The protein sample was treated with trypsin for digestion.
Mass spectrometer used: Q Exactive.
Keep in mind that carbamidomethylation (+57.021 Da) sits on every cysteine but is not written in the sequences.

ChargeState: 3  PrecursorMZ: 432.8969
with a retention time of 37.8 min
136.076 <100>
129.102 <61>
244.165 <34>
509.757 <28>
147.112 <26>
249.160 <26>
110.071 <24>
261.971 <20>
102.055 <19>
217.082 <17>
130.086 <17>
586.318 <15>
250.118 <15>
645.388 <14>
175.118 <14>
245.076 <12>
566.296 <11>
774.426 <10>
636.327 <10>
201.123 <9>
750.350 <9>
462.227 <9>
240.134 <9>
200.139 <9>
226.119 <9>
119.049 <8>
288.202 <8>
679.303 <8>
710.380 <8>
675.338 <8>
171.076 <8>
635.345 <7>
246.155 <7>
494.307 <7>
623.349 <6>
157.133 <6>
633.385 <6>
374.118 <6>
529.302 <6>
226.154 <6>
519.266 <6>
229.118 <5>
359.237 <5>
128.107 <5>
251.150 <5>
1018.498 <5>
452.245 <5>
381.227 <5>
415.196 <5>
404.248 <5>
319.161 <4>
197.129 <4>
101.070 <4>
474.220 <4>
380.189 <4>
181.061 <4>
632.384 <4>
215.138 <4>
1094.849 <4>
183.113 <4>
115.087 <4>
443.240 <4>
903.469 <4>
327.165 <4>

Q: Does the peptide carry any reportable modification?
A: No, nothing to report.

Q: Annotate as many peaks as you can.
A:
102.055: immonium E
110.071: immonium H
129.102: y1-H2O+
130.086: y1-NH3+
147.112: y1+
217.082: b2+
226.154: y2-H2O+
244.165: y2+
327.165: b3-H2O+
381.227: y3+
474.220: b4+
494.307: y4+
623.349: y5+
710.380: y6+

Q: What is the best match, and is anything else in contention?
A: TDKELSELHPK, 99%

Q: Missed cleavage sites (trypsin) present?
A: Count: 1. Location: after K3.